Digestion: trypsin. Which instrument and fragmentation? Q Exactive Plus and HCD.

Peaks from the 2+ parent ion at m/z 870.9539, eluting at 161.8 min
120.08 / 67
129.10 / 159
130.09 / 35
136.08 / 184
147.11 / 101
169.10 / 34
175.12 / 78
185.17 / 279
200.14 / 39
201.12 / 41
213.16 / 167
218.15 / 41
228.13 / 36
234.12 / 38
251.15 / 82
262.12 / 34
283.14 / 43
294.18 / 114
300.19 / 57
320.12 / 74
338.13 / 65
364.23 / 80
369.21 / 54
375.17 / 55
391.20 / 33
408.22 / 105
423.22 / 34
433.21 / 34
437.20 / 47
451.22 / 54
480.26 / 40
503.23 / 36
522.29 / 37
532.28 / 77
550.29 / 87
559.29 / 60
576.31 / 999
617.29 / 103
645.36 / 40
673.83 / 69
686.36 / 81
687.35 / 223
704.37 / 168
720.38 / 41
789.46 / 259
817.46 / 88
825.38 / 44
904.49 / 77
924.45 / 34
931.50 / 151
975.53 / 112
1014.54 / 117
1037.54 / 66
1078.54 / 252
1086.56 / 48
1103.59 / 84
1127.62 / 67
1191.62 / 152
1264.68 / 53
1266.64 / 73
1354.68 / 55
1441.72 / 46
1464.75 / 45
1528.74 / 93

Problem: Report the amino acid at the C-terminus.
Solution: Lysine (K)

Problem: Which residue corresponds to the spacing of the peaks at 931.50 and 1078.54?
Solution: Observed 147.04, residue mass 147.04, matched to methionine (M) with oxidation.

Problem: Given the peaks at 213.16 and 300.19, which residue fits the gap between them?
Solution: Gap of 87.03 observed, consistent with residue mass 87.03 for serine (S).

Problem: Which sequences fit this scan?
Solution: VLSSYIM[Oxidation]NIQPANFK 99%

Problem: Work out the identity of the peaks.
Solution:
| m/z | ion |
|---|---|
| 576.31 | y5 |
| 185.17 | a2 |
| 1078.54 | y9 |
| 687.35 | y6-NH3 |
| 136.08 | Y immonium |
| 704.37 | y6 |
| 213.16 | b2 |
| 129.10 | y1-H2O |
| 1191.62 | y10 |
| 931.50 | y8 |
| 1014.54 | y9-CH4SO |
| 294.18 | y2 |
| 408.22 | y3 |
| 147.11 | y1 |
| 1528.74 | y13 |
| 817.46 | y7 |
| 550.29 | b5 |
| 532.28 | b5-H2O |
| 320.12 | internal SSY-H2O |
| 1127.62 | y10-CH4SO |
| 120.08 | F immonium |
| 1037.54 | b9 |
| 338.13 | internal SSY |
| 559.29 | y5-NH3 |
| 300.19 | b3 |
| 1354.68 | y11 |
| 375.17 | internal IM[Oxidation]N |
| 451.22 | internal LSSY |
| 369.21 | b4-H2O |
| 1441.72 | y12 |
| 1464.75 | y13-CH4SO |
| 283.14 | internal PAN |
| 201.12 | internal LS |
| 645.36 | b6-H2O |
| 200.14 | internal NI-CO |
| 234.12 | internal NF-CO |
| 522.29 | a5 |
| 228.13 | internal NI |
| 503.23 | internal M[Oxidation]NIQ |
| 130.09 | y1-NH3 |
| 924.45 | b8 |
| 169.10 | internal PA |
| 262.12 | internal NF |
| 391.20 | y3-NH3 |
Probable co-eluting peptide: KTASYM[Oxidation]HGNLNLYQADPLVAFSR/3 at m/z 871.44, with y1 175.12, y4 480.26, y7 789.46, y8 904.49, y9 975.53, y10 1103.59, y11 1266.64